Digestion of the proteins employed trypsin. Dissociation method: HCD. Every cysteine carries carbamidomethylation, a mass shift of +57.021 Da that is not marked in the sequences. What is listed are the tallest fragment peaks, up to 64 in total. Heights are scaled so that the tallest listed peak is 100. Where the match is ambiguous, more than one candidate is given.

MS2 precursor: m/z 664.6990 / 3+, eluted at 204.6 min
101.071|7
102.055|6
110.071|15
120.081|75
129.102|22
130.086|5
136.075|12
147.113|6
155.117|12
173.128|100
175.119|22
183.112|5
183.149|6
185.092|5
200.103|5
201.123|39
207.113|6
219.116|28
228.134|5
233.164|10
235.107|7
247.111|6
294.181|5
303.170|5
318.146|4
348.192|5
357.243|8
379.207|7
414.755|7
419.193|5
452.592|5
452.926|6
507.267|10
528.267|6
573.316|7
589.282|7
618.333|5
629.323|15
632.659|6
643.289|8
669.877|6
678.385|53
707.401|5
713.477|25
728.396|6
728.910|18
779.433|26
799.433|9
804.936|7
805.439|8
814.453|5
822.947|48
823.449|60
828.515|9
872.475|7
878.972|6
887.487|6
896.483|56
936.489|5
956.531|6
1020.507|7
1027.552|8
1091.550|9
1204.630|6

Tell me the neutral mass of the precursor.
1991.075 Da, found by subtracting 1.00728 from the m/z and multiplying the difference by 3.

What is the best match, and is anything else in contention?
SLFSTTPLTTDDGVLLRR
Estimated confidence: very strong, 99%
Not ruled out: -

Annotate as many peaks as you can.
120.081 [imm(F)]; 173.128 [a2]; 175.119 [y1]; 183.112 [b2-H2O]; 201.123 [b2]; 207.113 [internal FS-CO]; 235.107 [internal FS]; 348.192 [b3]; 357.243 [y6^2]; 414.755 [y7^2]; 528.267 [internal PLTTD]; 573.316 [y10^2]; 643.289 [internal PLTTDD]; 669.877 [y12-NH3^2]; 678.385 [y12^2]; 713.477 [y6]; 728.910 [y13^2]; 779.433 [y14^2]; 822.947 [y15^2]; 823.449 [y15^2 isotope]; 896.483 [y16^2]; 1027.552 [y9-NH3]

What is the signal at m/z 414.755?
m/z: 414.755 | Ion: y7^2 | Description: the last 7 residues (DGVLLRR), charge 2+

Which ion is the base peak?
The peak at m/z 173.128 is assigned to a2, which represents the first 2 residues (SL), charge 1+, minus CO.

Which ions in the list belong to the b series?
b2 and b3.

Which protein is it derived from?
Dual E2 ubiquitin-conjugating enzyme/E3 ubiquitin-protein ligase BIRC6 (BIRC6, Q9NR09), residues 4219 to 4236.